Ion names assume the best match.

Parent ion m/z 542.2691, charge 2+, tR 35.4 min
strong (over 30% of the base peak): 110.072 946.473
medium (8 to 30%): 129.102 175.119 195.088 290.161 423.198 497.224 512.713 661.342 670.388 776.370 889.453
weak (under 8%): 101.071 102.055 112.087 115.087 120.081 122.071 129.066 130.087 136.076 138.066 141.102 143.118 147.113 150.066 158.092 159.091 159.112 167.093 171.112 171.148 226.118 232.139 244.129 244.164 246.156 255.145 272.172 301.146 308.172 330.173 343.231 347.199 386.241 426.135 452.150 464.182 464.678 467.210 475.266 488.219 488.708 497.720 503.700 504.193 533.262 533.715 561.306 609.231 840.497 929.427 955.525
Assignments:
- y1 +R, 175.12
- y2 +A, 246.16
- y4 +QT, 475.27
- y5 +W, 661.34
- y6 +D, 776.37
- y7 +L, 889.45
- y8 +G, 946.47
- b2 +HG, 195.09
- b3 +L, 308.17
- b4 +D, 423.20
- y1-NH3, 158.09
- y3-NH3, 330.17
- b3-H2O, 290.16
- a2, 167.09
- precursor-H2O 2+, 533.26
- internal-GL-CO, 143.12
- internal-GL, 171.11
- imm. Q, 101.07
- imm. H, 110.07
- imm. R-NH3, 112.09
- imm. W, 159.09
Candidates, best first:
- HGLDWQTAR 0.99
PTMs: none
Theoretical neutral mass: 1082.5257 Da
Precursor error: -1.9 ppm
Bonds covered: 7 of 8
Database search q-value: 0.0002
Neutral mass: 1082.524 Da
Stretches of unproven order: Q6-T7

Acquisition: Cleaved with trypsin. Mass spectrometer: Q Exactive HF. Fragmentation method: HCD.